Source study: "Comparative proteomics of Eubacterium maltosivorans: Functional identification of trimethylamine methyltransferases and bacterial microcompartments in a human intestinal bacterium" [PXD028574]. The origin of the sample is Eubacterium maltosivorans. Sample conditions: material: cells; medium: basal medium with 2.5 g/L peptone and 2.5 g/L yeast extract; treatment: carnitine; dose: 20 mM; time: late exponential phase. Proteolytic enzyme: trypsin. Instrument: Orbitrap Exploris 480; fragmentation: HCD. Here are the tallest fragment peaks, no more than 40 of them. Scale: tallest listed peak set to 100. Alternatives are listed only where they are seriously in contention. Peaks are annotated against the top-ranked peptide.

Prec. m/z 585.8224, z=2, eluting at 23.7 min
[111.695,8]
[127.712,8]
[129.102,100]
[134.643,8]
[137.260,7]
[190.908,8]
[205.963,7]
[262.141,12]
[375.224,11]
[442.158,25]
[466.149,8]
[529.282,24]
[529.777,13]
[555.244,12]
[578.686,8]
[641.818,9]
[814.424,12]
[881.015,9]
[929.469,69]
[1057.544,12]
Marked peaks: {"y1-H2O+": 129.102, "y2+": 262.141, "y3+": 375.224, "int DYY": 442.158, "y8++": 529.282, "int DYYI": 555.244, "y6+": 814.424, "y7+": 929.469, "y8+": 1057.544}
Interpretation: LKDYYILDK (99%)
Modified residues: none | Elemental formula: C56H87N11O16 | Mass error: -2.5 ppm | Order not shown by the fragments: Y4-I6, D8-K9